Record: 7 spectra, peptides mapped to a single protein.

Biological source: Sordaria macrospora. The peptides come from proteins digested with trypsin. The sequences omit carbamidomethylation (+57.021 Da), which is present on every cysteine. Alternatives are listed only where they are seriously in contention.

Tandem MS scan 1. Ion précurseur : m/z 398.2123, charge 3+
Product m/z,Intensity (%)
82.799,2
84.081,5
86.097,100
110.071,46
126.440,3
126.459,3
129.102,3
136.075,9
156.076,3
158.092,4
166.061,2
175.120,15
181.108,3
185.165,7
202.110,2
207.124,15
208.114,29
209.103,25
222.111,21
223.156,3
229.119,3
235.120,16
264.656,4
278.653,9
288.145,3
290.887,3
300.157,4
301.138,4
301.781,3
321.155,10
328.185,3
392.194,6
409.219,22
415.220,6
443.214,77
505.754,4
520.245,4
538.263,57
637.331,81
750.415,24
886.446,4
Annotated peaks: y1 at 175.12, y3 at 409.22, y4 at 538.26, y5 at 637.33, y6 at 750.42, b2 at 209.10, b4 at 443.21, b4++ at 222.11, b5++ at 278.65, b6++ at 328.19, y1-NH3 at 158.09, y2-NH3 at 321.16, y3-NH3 at 392.19, b3-H2O at 288.15, a2 at 181.11, a4 at 415.22, int PH-CO at 207.12, int VE at 229.12, int PH at 235.12, int VEA at 300.16, imm. L/I at 86.10, imm. H at 110.07, imm. Y at 136.08
Top hit: HAPHIVEAYR (prob. 0.99)

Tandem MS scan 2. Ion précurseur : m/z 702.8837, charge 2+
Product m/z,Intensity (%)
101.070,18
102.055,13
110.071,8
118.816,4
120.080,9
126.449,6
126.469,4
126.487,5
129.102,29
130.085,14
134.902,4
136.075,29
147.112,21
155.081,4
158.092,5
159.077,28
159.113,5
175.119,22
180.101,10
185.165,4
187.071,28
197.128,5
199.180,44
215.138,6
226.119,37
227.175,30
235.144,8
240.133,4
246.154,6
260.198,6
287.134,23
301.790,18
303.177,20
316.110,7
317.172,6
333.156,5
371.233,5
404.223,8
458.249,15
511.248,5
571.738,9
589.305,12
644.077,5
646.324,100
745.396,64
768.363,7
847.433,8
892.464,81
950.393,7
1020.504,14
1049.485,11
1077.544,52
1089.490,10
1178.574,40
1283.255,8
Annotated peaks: y1 at 175.12, y2 at 246.15, y4 at 404.22, y6 at 589.31, y7 at 646.32, y8 at 745.40, y9 at 892.46, y10 at 1020.50, y11 at 1077.54, y12 at 1178.57, b2 at 227.18, y1-NH3 at 158.09, a2 at 199.18, int TG at 159.08, int LT-H2O at 197.13, int LT at 215.14, int TGQ at 287.13, int GQF at 333.16, imm. Q at 101.07, imm. F at 120.08
Top hit: LLTGQFVGNAGTAR (prob. 0.99)

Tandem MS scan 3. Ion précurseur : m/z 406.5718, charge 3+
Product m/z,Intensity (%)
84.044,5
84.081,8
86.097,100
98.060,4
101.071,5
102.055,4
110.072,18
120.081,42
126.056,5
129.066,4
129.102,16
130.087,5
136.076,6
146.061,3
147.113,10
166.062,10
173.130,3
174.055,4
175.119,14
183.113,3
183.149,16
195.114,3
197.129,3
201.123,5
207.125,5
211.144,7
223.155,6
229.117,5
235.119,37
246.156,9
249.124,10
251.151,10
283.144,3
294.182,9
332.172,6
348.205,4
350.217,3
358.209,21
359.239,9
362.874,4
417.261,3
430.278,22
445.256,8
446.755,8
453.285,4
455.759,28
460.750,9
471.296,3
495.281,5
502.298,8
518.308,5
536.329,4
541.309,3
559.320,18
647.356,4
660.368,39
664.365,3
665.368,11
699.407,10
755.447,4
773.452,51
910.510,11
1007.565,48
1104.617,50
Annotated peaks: y1 at 175.12, y2 at 246.16, y3 at 359.24, y4 at 430.28, y5 at 559.32, y6 at 660.37, y7 at 773.45, y8 at 910.51, y8++ at 455.76, y9 at 1007.57, y10 at 1104.62, b2 at 211.14, b4 at 445.26, y5-H2O at 541.31, y7-H2O at 755.45, y8-H2O++ at 446.76, y9-H2O++ at 495.28, a2 at 183.15, a4 at 417.26, int PP at 195.11, int PH-CO at 207.13, int HL-CO at 223.16, int PH at 235.12, int HL at 251.15, int PPH at 332.17, int PHL at 348.21, imm. E-H2O at 84.04, imm. L/I at 86.10, imm. E at 102.06, imm. H at 110.07
Top hit: LPPHLTEALAR (prob. 0.99)

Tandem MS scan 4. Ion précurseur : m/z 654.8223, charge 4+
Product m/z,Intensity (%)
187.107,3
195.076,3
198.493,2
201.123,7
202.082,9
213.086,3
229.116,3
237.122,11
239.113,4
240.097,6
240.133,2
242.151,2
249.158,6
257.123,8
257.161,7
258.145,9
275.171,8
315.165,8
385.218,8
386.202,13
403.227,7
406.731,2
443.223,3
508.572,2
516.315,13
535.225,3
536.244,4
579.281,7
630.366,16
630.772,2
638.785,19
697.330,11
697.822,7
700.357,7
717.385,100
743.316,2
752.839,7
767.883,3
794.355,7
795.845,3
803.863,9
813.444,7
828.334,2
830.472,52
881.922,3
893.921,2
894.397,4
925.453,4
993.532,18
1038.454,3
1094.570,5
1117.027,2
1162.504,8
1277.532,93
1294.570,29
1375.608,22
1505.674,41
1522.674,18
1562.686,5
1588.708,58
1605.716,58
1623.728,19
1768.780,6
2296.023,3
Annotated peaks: y2 at 275.17, y3 at 403.23, y4 at 516.32, y6 at 717.39, y7 at 830.47, y8 at 993.53, y9 at 1094.57, b2 at 257.12, b12 at 1294.57, b13++ at 697.33, b14 at 1522.67, b15 at 1623.73, y2-H2O at 257.16, y2-NH3 at 258.15, y3-H2O at 385.22, y3-NH3 at 386.20, y6-NH3 at 700.36, y7-NH3 at 813.44, y7-H2O++ at 406.73, y15-H2O++ at 881.92, b2-H2O at 239.11, b2-NH3 at 240.10, b5-NH3 at 535.23, b12-NH3 at 1277.53, b12-H2O++ at 638.79, b14-H2O++ at 752.84, b15-H2O at 1605.72, b15-NH3++ at 803.86, b16-H2O at 1768.78, int LS at 201.12, int SN at 202.08, int EV at 229.12, int LQ at 242.15, int LSN at 315.17, int SNLQ at 443.22
Top hit: QQTGHGARDEVDVETYLSNLQQK (prob. 0.99)

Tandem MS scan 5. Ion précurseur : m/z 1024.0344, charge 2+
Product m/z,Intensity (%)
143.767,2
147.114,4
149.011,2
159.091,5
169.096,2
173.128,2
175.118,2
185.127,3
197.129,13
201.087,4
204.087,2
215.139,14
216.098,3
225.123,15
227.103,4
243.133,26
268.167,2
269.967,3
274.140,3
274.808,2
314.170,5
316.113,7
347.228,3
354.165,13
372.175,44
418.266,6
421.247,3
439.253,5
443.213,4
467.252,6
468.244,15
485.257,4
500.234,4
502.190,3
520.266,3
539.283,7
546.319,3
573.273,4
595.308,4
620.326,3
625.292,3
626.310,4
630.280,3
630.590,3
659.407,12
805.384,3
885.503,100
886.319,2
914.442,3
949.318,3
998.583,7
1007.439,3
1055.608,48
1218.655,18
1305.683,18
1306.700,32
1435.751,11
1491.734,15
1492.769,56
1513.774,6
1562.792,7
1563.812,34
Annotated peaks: y1 at 147.11, y3 at 347.23, y4 at 418.27, y5 at 546.32, y6 at 659.41, y8 at 885.50, y9 at 998.58, y10 at 1055.61, y11 at 1218.66, y12 at 1305.68, y15 at 1562.79, b2 at 243.13, b3 at 372.18, b4 at 485.26, b2-H2O at 225.12, b3-H2O at 354.17, b4-H2O at 467.25, b6-H2O at 595.31, a2 at 215.14, int IA at 185.13, int PE at 227.10, int GLP at 268.17, int EIA at 314.17, int PELQ at 468.24, int PELQA at 539.28, int PELQAS at 626.31
Top hit: ELEIAGESYGLPELQASIK (prob. 0.99)

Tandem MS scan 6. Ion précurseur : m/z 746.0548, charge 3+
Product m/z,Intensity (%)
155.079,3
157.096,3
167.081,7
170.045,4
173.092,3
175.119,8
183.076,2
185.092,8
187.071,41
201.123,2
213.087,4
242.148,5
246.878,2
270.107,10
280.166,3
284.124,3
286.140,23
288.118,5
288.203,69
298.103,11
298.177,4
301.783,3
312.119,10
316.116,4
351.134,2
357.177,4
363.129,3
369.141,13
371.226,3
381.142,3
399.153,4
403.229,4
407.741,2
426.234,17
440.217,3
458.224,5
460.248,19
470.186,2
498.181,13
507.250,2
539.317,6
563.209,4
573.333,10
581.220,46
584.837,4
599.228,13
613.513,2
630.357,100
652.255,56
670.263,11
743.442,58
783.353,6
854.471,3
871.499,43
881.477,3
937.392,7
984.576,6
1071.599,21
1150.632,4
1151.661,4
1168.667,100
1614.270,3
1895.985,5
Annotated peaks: y1 at 175.12, y2 at 288.20, y3 at 403.23, y4 at 460.25, y5 at 573.33, y6 at 630.36, y7 at 743.44, y8 at 871.50, y9 at 984.58, y11 at 1168.67, y11++ at 584.84, b2 at 183.08, b3 at 312.12, b4 at 369.14, b5 at 498.18, b6 at 599.23, b7 at 670.26, b8 at 783.35, y8-NH3 at 854.47, b4-H2O at 351.13, b6-H2O at 581.22, b7-H2O at 652.26, b10-H2O at 937.39, a2 at 155.08, a3 at 284.12, a5 at 470.19, int PS-CO at 157.10, int PS-H2O at 167.08, int TA at 173.09, int PS at 185.09, int EG at 187.07, int SL at 201.12, int LQ at 242.15, int GET-H2O at 270.11, int LPS-H2O at 280.17, int LGD at 286.14, int GET at 288.12, int EGE-H2O at 298.10, int LPS at 298.18, int EGE at 316.12, int ALGD at 357.18, int PSLQ at 426.23, int PSLQL at 539.32
Top hit: [-17.0265]-QAEGETALGDLPSLQLGLGDLR (prob. 0.99)

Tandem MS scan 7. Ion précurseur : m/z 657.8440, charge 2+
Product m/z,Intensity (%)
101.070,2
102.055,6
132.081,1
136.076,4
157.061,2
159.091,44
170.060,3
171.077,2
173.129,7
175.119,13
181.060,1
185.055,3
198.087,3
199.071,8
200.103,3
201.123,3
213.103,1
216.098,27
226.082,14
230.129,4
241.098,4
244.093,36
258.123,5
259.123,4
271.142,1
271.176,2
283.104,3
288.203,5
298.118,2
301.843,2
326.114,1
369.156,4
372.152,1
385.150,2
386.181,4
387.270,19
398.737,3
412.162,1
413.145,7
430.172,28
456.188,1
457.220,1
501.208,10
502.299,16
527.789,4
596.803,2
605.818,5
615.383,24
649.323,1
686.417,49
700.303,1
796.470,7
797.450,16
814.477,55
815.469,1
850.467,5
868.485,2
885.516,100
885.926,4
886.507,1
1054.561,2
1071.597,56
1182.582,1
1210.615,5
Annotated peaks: y1 at 175.12, y2 at 288.20, y3 at 387.27, y4 at 502.30, y5 at 615.38, y6 at 686.42, y7 at 814.48, y8 at 885.52, y9 at 1071.60, b2 at 244.09, b3 at 430.17, b4 at 501.21, b6 at 700.30, y2-NH3 at 271.18, y7-H2O at 796.47, y7-NH3 at 797.45, y7-H2O++ at 398.74, y8-NH3 at 868.49, y9-NH3 at 1054.56, y9-NH3++ at 527.79, b2-H2O at 226.08, b3-H2O at 412.16, b3-NH3 at 413.15, a2 at 216.10, int AQ at 200.10, int WA-CO at 230.13, int WA at 258.12, int AQA at 271.14, int WAQ at 386.18, int WAQA at 457.22, imm. Q at 101.07, imm. E at 102.06, imm. W at 159.09
Top hit: NEWAQAIDVIR (prob. 0.99)

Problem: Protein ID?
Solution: Nucleoporin-interacting protein NIC96 (SMACR_02409, A0A8S8ZKL7).

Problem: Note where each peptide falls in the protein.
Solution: QAEGETALGDLPSLQLGLGDLR (233-254), QQTGHGARDEVDVETYLSNLQQK (303-325), HAPHIVEAYR (487-496), ELEIAGESYGLPELQASIK (723-741), NEWAQAIDVIR (1046-1056), LLTGQFVGNAGTAR (1109-1122), LPPHLTEALAR (1146-1156).

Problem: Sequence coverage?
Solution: The sequence coverage is 110 of 1160 residues, equal to 9%.